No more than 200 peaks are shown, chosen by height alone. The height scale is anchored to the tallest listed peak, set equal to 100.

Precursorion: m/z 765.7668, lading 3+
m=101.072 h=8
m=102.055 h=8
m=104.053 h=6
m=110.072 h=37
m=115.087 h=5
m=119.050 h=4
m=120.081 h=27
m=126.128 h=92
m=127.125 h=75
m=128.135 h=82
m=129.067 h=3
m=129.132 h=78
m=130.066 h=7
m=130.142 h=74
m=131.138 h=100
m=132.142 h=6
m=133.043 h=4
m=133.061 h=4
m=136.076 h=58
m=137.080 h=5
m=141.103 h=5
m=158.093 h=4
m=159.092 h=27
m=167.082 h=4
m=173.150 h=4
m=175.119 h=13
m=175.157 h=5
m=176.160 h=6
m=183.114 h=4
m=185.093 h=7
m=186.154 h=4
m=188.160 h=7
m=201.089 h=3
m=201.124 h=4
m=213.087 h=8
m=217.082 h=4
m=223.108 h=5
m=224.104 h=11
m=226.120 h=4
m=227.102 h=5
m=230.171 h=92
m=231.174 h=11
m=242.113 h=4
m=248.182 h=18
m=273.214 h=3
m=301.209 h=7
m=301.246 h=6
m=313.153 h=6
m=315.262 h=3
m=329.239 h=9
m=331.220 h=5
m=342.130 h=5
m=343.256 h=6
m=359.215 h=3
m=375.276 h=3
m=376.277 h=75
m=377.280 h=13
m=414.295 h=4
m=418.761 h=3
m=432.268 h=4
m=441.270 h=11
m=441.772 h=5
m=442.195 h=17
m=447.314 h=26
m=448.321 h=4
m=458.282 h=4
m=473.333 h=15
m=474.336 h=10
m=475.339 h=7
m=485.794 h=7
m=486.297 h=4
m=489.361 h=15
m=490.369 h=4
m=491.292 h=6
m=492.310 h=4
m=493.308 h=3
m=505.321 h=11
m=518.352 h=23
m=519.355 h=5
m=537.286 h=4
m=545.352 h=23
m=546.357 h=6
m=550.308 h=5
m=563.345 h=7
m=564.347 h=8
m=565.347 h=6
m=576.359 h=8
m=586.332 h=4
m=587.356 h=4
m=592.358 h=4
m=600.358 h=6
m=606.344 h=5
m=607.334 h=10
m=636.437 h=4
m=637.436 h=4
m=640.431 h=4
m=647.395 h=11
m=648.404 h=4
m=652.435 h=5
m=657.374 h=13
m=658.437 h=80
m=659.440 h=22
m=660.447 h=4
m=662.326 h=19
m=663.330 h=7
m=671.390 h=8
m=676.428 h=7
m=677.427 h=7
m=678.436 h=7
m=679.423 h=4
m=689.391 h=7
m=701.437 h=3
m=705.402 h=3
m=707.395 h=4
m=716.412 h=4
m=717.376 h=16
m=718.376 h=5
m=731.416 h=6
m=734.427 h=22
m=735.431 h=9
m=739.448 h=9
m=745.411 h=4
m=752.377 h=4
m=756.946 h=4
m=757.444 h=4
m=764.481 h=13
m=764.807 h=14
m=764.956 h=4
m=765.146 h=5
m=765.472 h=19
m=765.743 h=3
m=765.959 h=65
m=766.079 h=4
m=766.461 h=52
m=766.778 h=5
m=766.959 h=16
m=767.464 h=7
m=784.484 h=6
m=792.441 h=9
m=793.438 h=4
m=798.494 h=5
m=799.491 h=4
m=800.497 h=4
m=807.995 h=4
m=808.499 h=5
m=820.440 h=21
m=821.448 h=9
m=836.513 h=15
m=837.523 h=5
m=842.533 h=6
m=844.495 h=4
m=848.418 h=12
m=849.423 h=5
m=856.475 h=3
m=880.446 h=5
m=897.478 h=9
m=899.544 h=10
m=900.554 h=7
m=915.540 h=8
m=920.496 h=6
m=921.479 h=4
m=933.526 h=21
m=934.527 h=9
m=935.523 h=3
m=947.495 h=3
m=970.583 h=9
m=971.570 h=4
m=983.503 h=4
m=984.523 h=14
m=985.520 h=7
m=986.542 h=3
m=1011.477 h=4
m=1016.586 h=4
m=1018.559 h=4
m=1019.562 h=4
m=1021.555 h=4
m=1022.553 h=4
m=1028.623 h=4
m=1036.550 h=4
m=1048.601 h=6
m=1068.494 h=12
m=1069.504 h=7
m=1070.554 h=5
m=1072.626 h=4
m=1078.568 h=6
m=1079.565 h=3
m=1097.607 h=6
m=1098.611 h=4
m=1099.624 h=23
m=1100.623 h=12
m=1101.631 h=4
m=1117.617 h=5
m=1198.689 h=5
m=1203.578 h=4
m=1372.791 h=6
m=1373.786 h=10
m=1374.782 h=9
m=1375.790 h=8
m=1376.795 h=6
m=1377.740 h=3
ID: (tmt)-TTLLPSGAEVLSYSEAAK(tmt)
How sure: very high
Calculated monoisotopic mass: 2294.2775 Da | Mass error: +0.5 ppm | Explained intensity: 50% | Backbone bonds with an ion: 14 of 17 | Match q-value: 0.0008 | Source protein: Metalloreductase STEAP4 (STEAP4, Q687X5) | Location: 55-72 | Precursor neutral mass: 2294.279 Da | Order not shown by the fragments: P5-G7, S12-Y13
Explained peaks:
- immonium E, 102.055
- tag reporter, 126.128
- tag reporter, 127.125
- tag reporter, 128.135
- tag reporter, 129.132
- tag reporter, 130.142
- tag reporter, 131.138
- tag reporter isotope, 132.142
- immonium Y, 136.076
- immonium Y isotope, 137.080
- int PSG-H2O, 224.104
- intact tag, 230.171
- intact tag isotope, 231.174
- int PSG, 242.113
- int PSGA, 313.153
- b1, 331.220
- y1, 376.277
- y1 isotope, 377.280
- b2, 432.268
- int PSGAE, 442.195
- y2, 447.314
- y2 isotope, 448.321
- y3, 518.352
- y3 isotope, 519.355
- b3, 545.352
- b3 isotope, 546.357
- b4-H2O, 640.431
- y4, 647.395
- y4 isotope, 648.404
- b4, 658.437
- b4 isotope, 659.440
- b4 2nd isotope, 660.447
- y5-H2O, 716.412
- y5, 734.427
- y5 isotope, 735.431
- b7, 899.544
- b7 isotope, 900.554
- b8, 970.583
- y7, 984.523
- y7 isotope, 985.520
- y8, 1097.607
- y8 isotope, 1098.611
- b9, 1099.624
- b9 isotope, 1100.623
- b9 2nd isotope, 1101.631
- b10, 1198.689
Probable second peptide in the scan: (tmt)-ALTSEIALLQSR [z=2] - y1 175.119, b2 414.295, b5 731.416, y7 800.497, b6 844.495, b7 915.540, b8 1028.623

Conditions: Species sampled: Homo sapiens. Conditions of this sample: run type: fraction series; material: synovial tissue; mixed groups: rheumatoid arthritis pools and osteoarthritis pools; extract: high pH reversed-phase peptide fraction. The proteins were cleaved with trypsin. Peptides were fragmented with HCD and the spectra were recorded on Q Exactive.